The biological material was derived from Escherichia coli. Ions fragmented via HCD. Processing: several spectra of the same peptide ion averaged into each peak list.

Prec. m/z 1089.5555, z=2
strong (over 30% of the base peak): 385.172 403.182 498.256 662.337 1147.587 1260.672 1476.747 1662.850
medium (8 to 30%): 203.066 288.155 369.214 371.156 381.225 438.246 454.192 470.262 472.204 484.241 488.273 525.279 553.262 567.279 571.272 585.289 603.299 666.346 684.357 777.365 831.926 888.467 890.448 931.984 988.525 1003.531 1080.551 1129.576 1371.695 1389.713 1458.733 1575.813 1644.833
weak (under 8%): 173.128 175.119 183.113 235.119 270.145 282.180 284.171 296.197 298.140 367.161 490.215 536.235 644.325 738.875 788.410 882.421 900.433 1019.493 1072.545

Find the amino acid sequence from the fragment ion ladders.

The precursor is at m/z 1089.5555, its charge is 2+, and its neutral mass is 2177.096 Da.

y-ion ladder, read starting at the C-terminus, from H2O plus a proton (19.018):
y2 284.171: +265.153 = a gap consistent with H + K
y3 381.225: +97.054 = P
y4 438.246: +57.021 = G
y5 525.279: +87.033 = S
y6 662.337: +137.058 = H
y7 777.365: +115.028 = D
y8 890.448: +113.083 = L/I
y9 1003.531: +113.083 = L/I
y11 1147.587: +144.056 = a gap consistent with G + S
y12 1260.672: +113.085 = L/I
y13 1389.713: +129.041 = E
y14 1476.747: +87.034 = S
y15 1575.813: +99.066 = V
y16 1662.850: +87.037 = S
From: last y ion; to: whole peptide (MH+); difference: 515.25 = an unread stretch

b ladder, starting at 1.007 for a proton, read from the N-terminus:
b2 203.066: +202.059 = a gap consistent with A + M, or C + V, or D + S
b4 403.182: +200.116 = a gap consistent with L/I + S, or T + V
b6 603.299: +200.117 = a gap consistent with L/I + S, or T + V

Joining the ladders at b 403.182 and y 1662.850: 113.08 = L/I

Reading, N- to C-terminus: [gap 202.059][gap 200.116]LSVSEL[gap 144.056]LLDHSGP[gap 265.153] (unresolved stretches are given as masses). Leu and Ile weigh the same, so both are written L.

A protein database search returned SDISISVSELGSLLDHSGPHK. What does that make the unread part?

The gap of 202.059 is SD, calculated 202.059.
The gap of 200.116 is IS, calculated 200.116.
The gap of 144.056 is GS, calculated 144.053.
The gap of 265.153 is HK, calculated 265.154.
Whole peptide: calculated 2177.096 Da, measured 2177.096.

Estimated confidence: 99%
Marked peaks: 203.066 -> b2+, 235.119 -> internal PH, 284.171 -> y2+, 288.155 -> a3+, 298.140 -> b3-H2O+, 381.225 -> y3+, 385.172 -> b4-H2O+, 403.182 -> b4+, 438.246 -> y4+, 498.256 -> b5-H2O+, 525.279 -> y5+, 585.289 -> b6-H2O+, 603.299 -> b6+, 644.325 -> y6-H2O+, 662.337 -> y6+, 684.357 -> b7-H2O+, 738.875 -> y14++, 777.365 -> y7+, 788.410 -> y15++, 831.926 -> y16++, 888.467 -> y17++, 890.448 -> y8+, 900.433 -> b9-H2O+, 931.984 -> y18++, 988.525 -> y19++, 1003.531 -> y9+, 1072.545 -> y10-H2O+, 1080.551 -> parent-H2O++, 1129.576 -> y11-H2O+, 1147.587 -> y11+, 1260.672 -> y12+, 1371.695 -> y13-H2O+, 1389.713 -> y13+, 1458.733 -> y14-H2O+, 1476.747 -> y14+, 1575.813 -> y15+, 1644.833 -> y16-H2O+, 1662.850 -> y16+